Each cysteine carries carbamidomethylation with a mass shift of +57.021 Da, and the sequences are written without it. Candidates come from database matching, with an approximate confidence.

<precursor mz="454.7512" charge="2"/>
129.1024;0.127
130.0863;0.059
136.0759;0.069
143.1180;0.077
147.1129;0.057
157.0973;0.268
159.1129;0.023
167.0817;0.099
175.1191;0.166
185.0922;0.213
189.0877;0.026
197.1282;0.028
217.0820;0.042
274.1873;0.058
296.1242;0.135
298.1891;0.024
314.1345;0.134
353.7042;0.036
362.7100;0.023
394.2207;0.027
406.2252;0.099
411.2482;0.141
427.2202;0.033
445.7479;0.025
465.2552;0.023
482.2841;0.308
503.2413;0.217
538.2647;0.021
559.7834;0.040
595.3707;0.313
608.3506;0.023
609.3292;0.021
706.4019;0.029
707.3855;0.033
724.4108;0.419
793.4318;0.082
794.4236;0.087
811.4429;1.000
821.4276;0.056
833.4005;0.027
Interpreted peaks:
y1 +R: 175.1191
y2 +V: 274.1873
b5: 538.2647
p-H2O^2: 445.7479
Top candidate: TGIEHPVR
Probability correct: 70%
Competing matches: none

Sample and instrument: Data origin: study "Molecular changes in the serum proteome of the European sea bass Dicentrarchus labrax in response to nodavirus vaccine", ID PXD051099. The sample comes from Dicentrarchus labrax. The enzyme used for digestion was trypsin. Analysis was carried out on Orbitrap Exploris 480.